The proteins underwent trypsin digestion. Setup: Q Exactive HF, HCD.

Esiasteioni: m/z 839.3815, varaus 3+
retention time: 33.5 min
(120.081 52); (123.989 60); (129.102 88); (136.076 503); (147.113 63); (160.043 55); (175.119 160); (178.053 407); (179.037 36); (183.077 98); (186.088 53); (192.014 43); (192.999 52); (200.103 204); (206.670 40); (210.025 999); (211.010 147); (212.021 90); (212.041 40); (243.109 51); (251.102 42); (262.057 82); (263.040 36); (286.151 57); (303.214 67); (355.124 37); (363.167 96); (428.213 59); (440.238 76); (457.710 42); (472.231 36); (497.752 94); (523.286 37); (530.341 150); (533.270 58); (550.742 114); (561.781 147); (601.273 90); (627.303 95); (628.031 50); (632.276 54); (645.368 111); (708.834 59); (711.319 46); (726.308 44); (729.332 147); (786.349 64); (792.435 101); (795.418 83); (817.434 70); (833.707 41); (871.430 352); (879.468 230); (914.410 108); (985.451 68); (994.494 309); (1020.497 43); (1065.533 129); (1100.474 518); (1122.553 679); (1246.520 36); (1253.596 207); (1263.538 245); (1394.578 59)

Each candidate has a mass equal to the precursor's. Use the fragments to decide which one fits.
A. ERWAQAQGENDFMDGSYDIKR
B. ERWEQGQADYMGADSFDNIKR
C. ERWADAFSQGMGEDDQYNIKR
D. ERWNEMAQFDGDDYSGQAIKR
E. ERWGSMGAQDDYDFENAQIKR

Option: B; peptide: ERWEQGQADYMGADSFDNIKR. The b and y ion matches total 4 for A, 30 for B, 6 for C, 4 for D and 4 for E.

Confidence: 99%
What each peak is:
- y10, 1122.553
- b9, 1100.474
- Y immonium, 136.076
- y8, 994.494
- b10, 1263.538
- y7, 879.468
- y11, 1253.596
- int(QA), 200.103
- y1, 175.119
- y4, 530.341
- y10 2+, 561.781
- b5, 729.332
- y9, 1065.533
- b9 2+, 550.742
- y5, 645.368
- b7, 914.410
- y6, 792.435
- y11 2+, 627.303
- y8 2+, 497.752
- b4, 601.273
- y7 2+, 440.238
- b8, 985.451
- y2, 303.214
- b6, 786.349
- y12 2+, 708.834
- b11, 1394.578
- y9 2+, 533.270
- b2, 286.151
- b10 2+, 632.276
- int(QG), 186.088
- F immonium, 120.081
- b5-H2O, 711.319
- b12 2+, 726.308
- b7 2+, 457.710
- parent-NH3 3+, 833.707
- b10-NH3, 1246.520
- b3, 472.231